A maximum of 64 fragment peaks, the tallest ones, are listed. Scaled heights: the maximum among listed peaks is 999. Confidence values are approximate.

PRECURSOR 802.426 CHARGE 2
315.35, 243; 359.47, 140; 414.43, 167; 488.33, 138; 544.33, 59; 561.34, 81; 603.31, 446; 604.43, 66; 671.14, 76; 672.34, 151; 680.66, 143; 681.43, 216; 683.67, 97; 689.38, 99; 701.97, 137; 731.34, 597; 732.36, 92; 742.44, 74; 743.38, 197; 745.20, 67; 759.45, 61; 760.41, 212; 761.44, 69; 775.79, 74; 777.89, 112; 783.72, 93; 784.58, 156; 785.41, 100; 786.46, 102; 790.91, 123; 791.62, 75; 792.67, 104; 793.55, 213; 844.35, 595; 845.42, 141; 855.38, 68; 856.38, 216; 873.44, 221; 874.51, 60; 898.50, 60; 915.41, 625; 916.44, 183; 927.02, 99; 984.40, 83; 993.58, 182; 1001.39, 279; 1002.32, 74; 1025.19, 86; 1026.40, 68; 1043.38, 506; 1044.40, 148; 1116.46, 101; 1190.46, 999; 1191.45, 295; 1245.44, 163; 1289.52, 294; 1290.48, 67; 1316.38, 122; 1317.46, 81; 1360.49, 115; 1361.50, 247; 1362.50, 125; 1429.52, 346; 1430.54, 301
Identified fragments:
  488.33 y4
  603.31 y5
  731.34 y6
  844.35 y7
  915.41 y8
  1043.38 y9
  1190.46 y10
  1289.52 y11
  701.97 y12^2+
  745.20 y13^2+
  561.34 b5
  689.38 b6
  760.41 b7
  873.44 b8
  1001.39 b9
  1116.46 b10
  1245.44 b11
  1316.38 b12
  1429.52 b13
  898.50 y8-17
  544.33 b5-17
  671.14 b6-18
  672.34 b6-17
  742.44 b7-18
  743.38 b7-17
  855.38 b8-18
  856.38 b8-17
  984.40 b9-17
  793.55 prec-18^2+
  604.43 y5 iso1
  732.36 y6 iso1
  761.44 b7 iso1
  845.42 y7 iso1
  874.51 b8 iso1
  916.44 y8 iso1
  1002.32 b9 iso1
  1044.40 y9 iso1
  1191.45 y10 iso1
  1290.48 y11 iso1
  1317.46 b12 iso1
  1430.54 b13 iso1
Sequences that fit: {"NSLVFQALQDEAIR": "99%"}
Formula: C70H114N20O23
Calculated mass: 1602.8366 Da
Matched intensity: 75%
Neutral mass: 1602.837 Da
Order not shown by the fragments: none

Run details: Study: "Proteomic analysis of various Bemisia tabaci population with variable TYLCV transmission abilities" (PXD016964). Taxon: Bemisia tabaci. Sample details: material: whole adult insects; medium: cotton seedlings. Enzyme: trypsin. Which instrument? LTQ Orbitrap Velos. Fragment masses are of low resolution, good to about 0.5 m/z.